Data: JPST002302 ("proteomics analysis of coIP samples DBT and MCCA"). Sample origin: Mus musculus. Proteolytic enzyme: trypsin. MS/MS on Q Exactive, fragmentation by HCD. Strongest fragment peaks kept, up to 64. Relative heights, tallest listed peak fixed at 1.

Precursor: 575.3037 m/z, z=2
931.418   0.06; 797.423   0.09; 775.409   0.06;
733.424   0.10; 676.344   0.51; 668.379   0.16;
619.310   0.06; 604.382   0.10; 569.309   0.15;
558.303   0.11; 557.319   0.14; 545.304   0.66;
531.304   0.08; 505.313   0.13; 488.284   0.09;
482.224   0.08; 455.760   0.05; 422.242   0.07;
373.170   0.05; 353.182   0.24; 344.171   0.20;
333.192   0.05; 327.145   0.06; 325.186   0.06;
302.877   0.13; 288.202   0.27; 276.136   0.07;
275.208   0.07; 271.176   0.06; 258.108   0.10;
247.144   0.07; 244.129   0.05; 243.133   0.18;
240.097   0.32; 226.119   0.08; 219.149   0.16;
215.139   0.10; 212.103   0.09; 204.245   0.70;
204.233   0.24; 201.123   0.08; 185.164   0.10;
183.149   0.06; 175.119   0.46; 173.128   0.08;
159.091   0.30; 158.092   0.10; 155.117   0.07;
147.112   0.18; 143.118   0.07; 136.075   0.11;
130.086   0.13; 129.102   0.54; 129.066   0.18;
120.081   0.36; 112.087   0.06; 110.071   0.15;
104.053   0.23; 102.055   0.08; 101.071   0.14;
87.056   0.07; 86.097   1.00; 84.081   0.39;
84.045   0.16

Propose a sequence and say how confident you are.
{"[Gln->pyro-Glu]-QQLEVFM[Oxidation]KK": 0.99}

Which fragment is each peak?
y1 (147.112), y2 (275.208), y3 (422.242), y4 (569.309), y5 (668.379), y6 (797.423), y7(2+) (455.760), b2 (240.097), b3 (353.182), b4 (482.224), y1-H2O (129.102), y1-NH3 (130.086), y4-CH4SO (505.313), y5-CH4SO (604.382), y6-CH4SO (733.424), a1 (84.045), a2 (212.103), a3 (325.186), imm. K-NH3 (84.081), imm. L/I (86.097), imm. Q (101.071), imm. E (102.055), imm. M (104.053), imm. F (120.081)

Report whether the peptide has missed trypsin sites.
1 left uncut: after K8.

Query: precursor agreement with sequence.
Referenced to the computed m/z of 575.3023, the error is +2.5 ppm.

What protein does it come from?
Betaine--homocysteine S-methyltransferase 1 (Bhmt, O35490), residues 143 to 151; number of other genes with the same peptide: 1.

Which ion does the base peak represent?
Identity of m/z 86.097: imm. L/I - the immonium ion of leucine or isoleucine.